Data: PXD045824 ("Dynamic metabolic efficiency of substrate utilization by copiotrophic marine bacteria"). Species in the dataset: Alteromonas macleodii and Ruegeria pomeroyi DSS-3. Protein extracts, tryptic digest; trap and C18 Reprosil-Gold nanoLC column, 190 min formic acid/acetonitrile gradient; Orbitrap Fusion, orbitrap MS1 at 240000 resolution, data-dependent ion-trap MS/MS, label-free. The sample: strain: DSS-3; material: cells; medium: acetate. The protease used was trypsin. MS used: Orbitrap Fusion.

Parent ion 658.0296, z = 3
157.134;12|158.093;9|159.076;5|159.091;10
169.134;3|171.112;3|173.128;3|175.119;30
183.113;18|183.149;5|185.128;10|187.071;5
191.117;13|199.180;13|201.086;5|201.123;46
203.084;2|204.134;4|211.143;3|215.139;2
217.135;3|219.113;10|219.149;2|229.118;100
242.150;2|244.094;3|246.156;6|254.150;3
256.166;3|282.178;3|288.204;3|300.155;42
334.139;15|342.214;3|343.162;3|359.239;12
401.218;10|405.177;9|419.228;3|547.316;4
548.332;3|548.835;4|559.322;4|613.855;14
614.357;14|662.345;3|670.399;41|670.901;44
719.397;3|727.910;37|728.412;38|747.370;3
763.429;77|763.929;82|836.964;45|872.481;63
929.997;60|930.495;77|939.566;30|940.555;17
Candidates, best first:
1) IDAFADLMRPLGLAEIAR (99%)
Mods: none; Formula: C88H146N24O25S; Calculated monoisotopic mass: 1971.0612 Da; Precursor error: +2.9 ppm; Share of listed intensity explained: 89%; Cleavages seen: 13 of 17; Protein's organism: Ruegeria pomeroyi; Measured neutral mass: 1971.067 Da
Ions assigned: 157.134 is internal-LA-CO | 158.093 is y1-NH3 | 159.076 is internal-DA-CO | 171.112 is internal-LG | 175.119 is y1 | 183.149 is internal-PL-CO | 185.128 is internal-LA | 187.071 is internal-DA | 191.117 is internal-AF-CO | 201.086 is internal-AE | 201.123 is a2 | 211.143 is internal-PL | 219.113 is internal-AF | 229.118 is b2 | 242.150 is internal-GLA | 246.156 is y2 | 300.155 is b3 | 334.139 is internal-DAF | 342.214 is y3-NH3 | 359.239 is y3 | 405.177 is internal-DAFA | 548.332 is y10²⁺ | 548.835 is y10²⁺+i | 559.322 is y5 | 613.855 is y11²⁺ | 614.357 is y11²⁺+i | 670.399 is y12²⁺ | 670.901 is y12²⁺+i | 719.397 is y13-NH3²⁺ | 727.910 is y13²⁺ | 728.412 is y13²⁺+i | 763.429 is y14²⁺ | 763.929 is y14²⁺+i | 836.964 is y15²⁺ | 872.481 is y16²⁺ | 929.997 is y17²⁺ | 930.495 is y17²⁺+i | 939.566 is y9